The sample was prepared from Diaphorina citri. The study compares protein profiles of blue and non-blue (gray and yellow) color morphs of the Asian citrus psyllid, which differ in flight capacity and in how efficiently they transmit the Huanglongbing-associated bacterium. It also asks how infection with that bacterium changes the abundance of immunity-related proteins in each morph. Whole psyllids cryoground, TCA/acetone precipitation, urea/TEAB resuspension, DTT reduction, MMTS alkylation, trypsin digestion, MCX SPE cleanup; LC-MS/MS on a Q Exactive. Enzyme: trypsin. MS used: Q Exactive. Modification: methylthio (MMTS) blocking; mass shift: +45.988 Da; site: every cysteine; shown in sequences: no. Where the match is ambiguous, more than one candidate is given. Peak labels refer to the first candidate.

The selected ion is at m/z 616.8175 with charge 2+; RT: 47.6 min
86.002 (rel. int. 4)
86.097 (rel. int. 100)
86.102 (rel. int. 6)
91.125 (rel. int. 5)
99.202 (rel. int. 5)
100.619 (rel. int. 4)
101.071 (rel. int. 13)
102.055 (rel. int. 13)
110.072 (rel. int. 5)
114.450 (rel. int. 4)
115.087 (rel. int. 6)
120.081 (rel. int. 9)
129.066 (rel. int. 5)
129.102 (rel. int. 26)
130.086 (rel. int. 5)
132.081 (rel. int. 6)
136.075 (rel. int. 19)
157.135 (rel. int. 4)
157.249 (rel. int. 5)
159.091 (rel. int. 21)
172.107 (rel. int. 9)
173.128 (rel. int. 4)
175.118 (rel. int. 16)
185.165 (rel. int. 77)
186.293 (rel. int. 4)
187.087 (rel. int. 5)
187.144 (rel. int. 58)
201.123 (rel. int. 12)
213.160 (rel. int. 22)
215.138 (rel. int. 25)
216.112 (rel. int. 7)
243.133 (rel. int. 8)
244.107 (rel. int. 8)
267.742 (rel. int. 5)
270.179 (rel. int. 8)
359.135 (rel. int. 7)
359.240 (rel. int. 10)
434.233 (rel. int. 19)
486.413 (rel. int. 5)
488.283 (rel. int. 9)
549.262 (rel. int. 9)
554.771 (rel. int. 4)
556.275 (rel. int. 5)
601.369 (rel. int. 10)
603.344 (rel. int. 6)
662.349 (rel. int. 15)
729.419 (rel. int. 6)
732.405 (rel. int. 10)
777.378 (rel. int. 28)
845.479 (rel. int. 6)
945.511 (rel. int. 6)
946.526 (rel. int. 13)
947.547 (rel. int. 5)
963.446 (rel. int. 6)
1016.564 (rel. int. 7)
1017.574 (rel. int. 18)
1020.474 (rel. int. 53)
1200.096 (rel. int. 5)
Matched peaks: 175.118 (y_1+ +R), 434.233 (y_4+ +TTG), 549.262 (y_5+ +D), 662.349 (y_6+ +L), 777.378 (y_7+ +D), 963.446 (y_8+ +W), 1020.474 (y_9+ +G), 213.160 (b_2+ +LV), 270.179 (b_3+ +G), 185.165 (a_2+), 216.112 (int GW-CO), 244.107 (int GW), 359.135 (int GWD), 86.097 (imm. L/I), 159.091 (imm. W)
Best candidate: LVGWDLDTTGR (99%)
Modifications: none; Molecular formula: C54H85N15O18; Calculated mass: 1231.6197 Da; Precursor mass error: +0.6 ppm; Matched intensity: 50%; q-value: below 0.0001; Organism: Diaphorina citri; Measured neutral mass: 1231.620 Da